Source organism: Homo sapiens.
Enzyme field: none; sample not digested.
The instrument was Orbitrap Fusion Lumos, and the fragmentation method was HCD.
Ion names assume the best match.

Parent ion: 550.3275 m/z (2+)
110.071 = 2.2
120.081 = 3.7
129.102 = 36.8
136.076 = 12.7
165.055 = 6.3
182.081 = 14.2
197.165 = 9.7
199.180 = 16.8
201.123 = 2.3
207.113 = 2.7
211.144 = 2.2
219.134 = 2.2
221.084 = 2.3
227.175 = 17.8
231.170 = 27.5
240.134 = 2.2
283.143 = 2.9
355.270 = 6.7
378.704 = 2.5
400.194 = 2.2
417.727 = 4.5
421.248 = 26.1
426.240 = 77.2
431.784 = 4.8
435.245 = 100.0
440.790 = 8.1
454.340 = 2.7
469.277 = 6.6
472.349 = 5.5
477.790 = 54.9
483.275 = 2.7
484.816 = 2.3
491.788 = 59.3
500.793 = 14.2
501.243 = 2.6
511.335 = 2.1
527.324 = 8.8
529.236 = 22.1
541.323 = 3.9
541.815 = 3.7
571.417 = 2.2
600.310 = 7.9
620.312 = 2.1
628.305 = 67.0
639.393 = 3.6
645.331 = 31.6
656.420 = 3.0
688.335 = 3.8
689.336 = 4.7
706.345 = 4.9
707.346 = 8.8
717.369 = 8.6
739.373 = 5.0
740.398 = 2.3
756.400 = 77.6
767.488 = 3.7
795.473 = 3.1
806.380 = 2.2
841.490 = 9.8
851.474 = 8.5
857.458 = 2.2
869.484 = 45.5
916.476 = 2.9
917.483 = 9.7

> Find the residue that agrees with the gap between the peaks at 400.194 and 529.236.
The gap is 129.042, which matches glutamate (E), residue mass 129.043.

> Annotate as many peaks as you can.
231.170 y2+, 472.349 y4+, 571.417 y5+, 400.194 b3+, 529.236 b4+, 628.305 b5+, 756.400 b6+, 378.704 b6++, 869.484 b7+, 435.245 b7++, 491.788 b8++, 454.340 y4-H2O+, 739.373 b6-NH3+, 851.474 b7-H2O+, 426.240 b7-H2O++, 483.275 b8-NH3++, 501.243 a4+, 600.310 a5+, 841.490 a7+, 541.323 parent-H2O++, 541.815 parent-NH3++, 199.180 internal-LL-CO, 227.175 internal-LL, 355.270 internal-KLL

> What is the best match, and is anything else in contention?
RENEVKLLV - 0.99

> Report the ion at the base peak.
The peak at m/z 435.245 is b7++: the first 7 residues (RENEVKL), charge 2+.

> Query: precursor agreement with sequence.
Taking 550.3271 as the calculated m/z, the error equals +0.7 ppm.